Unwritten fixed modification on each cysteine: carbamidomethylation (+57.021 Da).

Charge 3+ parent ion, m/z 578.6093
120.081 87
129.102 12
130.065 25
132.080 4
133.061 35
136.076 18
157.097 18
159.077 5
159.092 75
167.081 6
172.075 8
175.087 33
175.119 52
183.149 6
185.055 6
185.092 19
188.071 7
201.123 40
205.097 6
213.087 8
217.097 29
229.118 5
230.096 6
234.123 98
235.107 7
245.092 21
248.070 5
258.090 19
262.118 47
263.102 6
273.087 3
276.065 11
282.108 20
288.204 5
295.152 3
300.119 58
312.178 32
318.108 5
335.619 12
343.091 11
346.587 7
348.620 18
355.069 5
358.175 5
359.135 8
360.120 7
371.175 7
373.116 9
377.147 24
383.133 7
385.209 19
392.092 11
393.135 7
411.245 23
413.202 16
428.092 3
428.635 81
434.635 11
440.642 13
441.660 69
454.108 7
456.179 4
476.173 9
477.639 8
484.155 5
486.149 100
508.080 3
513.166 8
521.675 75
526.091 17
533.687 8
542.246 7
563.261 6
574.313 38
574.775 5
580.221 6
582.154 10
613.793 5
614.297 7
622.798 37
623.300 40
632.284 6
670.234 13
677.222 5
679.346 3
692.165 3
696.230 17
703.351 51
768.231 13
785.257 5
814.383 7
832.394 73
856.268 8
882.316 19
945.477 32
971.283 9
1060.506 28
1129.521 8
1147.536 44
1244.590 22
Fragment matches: {"y1 +R": 175.12, "y2 +H": 312.18, "y3 +V": 411.25, "y4 +Y": 574.31, "y5 +E": 703.35, "y6 +E": 832.39, "y7 +I": 945.48, "y8 +D": 1060.51, "y9 +S": 1147.54, "y10 +P": 1244.59, "y10^2+": 622.80, "y11^2+ +L": 679.35, "b2 +NF": 262.12, "b3 +D": 377.15, "y2-17": 295.15, "y6-18": 814.38, "y9-18": 1129.52, "y10-18^2+": 613.79, "b2-17": 245.09, "b3-18": 359.14, "b3-17": 360.12, "a2": 234.12, "internal-PSD-18": 282.11, "internal-PSD": 300.12, "internal-DLPS": 413.20, "internal-PSDIE": 542.25, "imm(F)": 120.08, "imm(Y)": 136.08, "y10-18^2+ isotope": 614.30, "y10^2+ isotope": 623.30}
Interpretation: NFDLPSDIEEYVHR [high, 99%]
Molecular formula: C77H112N20O26 | Matched intensity: 46% | Cleavages seen: 12 of 13 | Measured neutral mass: 1732.806 Da | Order not shown by the fragments: N1-F2

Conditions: The material is from Homo sapiens. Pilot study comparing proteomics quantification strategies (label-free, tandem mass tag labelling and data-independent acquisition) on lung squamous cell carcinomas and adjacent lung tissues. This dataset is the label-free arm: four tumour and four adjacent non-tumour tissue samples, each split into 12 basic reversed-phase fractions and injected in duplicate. Sample details: material: lung tissue; clinical group: lung squamous cell carcinoma tumor; method: label-free LC-MS/MS, Q Exactive, basic reversed-phase fractionation; fraction: bRPLC fraction 02. Acquired with HCD fragmentation.